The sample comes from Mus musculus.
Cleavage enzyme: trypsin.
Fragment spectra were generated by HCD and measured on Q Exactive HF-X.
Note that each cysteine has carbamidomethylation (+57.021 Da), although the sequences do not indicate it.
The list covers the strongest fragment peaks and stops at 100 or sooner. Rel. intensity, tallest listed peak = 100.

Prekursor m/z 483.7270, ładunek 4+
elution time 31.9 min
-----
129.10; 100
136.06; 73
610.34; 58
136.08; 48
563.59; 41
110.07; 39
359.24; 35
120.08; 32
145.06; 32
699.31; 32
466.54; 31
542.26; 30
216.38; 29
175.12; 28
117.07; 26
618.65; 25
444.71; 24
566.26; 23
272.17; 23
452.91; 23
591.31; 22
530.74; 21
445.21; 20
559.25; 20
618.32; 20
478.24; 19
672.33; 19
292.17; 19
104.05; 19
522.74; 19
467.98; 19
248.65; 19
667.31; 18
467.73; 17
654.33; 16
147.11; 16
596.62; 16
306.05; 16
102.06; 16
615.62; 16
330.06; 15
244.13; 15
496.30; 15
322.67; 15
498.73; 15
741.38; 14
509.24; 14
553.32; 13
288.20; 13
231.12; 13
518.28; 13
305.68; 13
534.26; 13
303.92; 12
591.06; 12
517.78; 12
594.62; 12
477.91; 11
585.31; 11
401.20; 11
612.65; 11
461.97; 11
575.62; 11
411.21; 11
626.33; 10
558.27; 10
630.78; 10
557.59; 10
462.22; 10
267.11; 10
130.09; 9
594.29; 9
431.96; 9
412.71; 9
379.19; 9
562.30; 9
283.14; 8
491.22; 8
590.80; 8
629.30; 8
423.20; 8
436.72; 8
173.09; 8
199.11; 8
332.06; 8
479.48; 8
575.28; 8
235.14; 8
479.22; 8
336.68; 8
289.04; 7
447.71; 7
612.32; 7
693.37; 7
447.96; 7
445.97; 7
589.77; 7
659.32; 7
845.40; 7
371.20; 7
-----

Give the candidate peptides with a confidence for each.
SGVYKHEAGDM(ox)MGGHAIR
How sure: probable, 90%
Other candidates: SGVYKHEAGDMM(ox)GGHAIR (unlikely, 5%)

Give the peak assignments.
610.34 (y6); 136.08 (imm Y); 563.59 (y15+++); 110.07 (imm H); 359.24 (y3); 145.06 (b2); 699.31 (y13++); 466.54 (y13+++); 175.12 (y1); 117.07 (a2); 444.71 (y8++); 566.26 (y11++); 530.74 (y10++); 292.17 (internal-YK); 104.05 (imm M); 522.74 (b10++); 467.98 (p-CH4SO++++ M+1); 248.65 (y4++); 667.31 (y13-CH4SO++); 467.73 (p-CH4SO++++); 654.33 (b6-H2O); 596.62 (y16+++); 102.06 (imm E); 615.62 (y17+++); 244.13 (b3); 496.30 (y4); 741.38 (y7); 509.24 (y14+++); 553.32 (y5); 288.20 (y2); 305.68 (y6++); 534.26 (y11-CH4SO++); 401.20 (b7++); 461.97 (y17++++); 558.27 (internal-YKHE); 630.78 (y12++); 462.22 (y17++++ M+1); 267.11 (internal-HE); 412.71 (y8-CH4SO++); 436.72 (b8++); 479.48 (p-NH3++++); 479.22 (p-H2O++++); 336.68 (b6++); 447.71 (y16++++); 447.96 (y16++++ M+1); 371.20 (y7++)